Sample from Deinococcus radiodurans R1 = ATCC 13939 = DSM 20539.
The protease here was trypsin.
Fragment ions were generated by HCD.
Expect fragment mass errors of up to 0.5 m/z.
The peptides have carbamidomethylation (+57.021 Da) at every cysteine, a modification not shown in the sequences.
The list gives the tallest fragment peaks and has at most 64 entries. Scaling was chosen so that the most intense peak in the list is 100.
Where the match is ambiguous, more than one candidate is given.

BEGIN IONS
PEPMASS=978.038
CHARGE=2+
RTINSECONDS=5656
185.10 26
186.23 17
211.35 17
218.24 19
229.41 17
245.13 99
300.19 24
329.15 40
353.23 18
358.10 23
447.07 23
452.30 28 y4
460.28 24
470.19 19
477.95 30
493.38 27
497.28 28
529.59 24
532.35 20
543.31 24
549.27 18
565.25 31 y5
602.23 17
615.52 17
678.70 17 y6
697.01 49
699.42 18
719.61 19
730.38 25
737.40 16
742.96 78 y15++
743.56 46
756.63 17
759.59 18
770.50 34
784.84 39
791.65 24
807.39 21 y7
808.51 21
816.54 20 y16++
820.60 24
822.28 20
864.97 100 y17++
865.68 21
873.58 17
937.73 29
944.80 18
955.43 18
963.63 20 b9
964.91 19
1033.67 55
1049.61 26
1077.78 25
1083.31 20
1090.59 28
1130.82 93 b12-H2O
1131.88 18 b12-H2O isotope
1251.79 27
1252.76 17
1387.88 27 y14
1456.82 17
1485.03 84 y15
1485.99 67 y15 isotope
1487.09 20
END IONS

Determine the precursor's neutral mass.
The calculation (m/z − 1.00728) × 2 returns 1954.061 Da.

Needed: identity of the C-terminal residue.
K, lysine.

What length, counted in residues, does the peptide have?
The peptide is 19 residues long.

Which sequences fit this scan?
LIPM[+15.9949]PPGQIAGGEILFTGK [99%]

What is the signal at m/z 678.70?
The ion y6 accounts for m/z 678.70: the last 6 residues (ILFTGK), charge 1+.

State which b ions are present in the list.
b9.

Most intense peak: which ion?
The signal at m/z 864.97 corresponds to y17++, namely the last 17 residues (PMPPGQIAGGEILFTGK), charge 2+.